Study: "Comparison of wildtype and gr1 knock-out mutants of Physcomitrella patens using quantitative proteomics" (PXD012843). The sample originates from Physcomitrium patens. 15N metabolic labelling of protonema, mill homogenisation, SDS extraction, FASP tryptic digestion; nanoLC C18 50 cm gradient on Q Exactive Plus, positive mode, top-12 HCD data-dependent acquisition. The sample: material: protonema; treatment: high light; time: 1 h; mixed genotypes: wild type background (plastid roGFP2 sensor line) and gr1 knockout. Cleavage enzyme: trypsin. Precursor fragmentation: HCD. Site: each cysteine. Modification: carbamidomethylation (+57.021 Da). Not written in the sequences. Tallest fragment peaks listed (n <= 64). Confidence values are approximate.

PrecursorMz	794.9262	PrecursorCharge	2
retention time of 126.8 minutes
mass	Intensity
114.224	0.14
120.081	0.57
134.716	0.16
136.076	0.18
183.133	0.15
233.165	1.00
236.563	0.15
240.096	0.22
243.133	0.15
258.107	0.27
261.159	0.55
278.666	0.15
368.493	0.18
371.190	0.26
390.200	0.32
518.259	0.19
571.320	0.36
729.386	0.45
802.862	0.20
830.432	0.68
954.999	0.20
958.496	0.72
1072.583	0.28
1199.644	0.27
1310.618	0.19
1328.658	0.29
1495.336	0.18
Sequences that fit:
  FIEQLQTGTPEGIR 90%
Elemental formula: C70H113N19O23
Calculated mass: 1587.8257 Da
Explained intensity: 74%
Bonds covered: 7 of 13
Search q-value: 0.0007
Source protein: Acyl-coenzyme A oxidase (LOC112291573, A9TDM5)
Observed mass: 1587.838 Da
Residues whose order the peaks leave open: F1-I2, G8-T9, P10-R14
Fragment annotation: 120.081 F immonium, 233.165 a2, 240.096 internal EQ-H2O, 243.133 internal IE, 258.107 internal EQ, 261.159 b2, 371.190 internal IEQ, 390.200 b3, 518.259 b4, 571.320 y5, 729.386 y7, 830.432 y8, 958.496 y9, 1199.644 y11, 1328.658 y12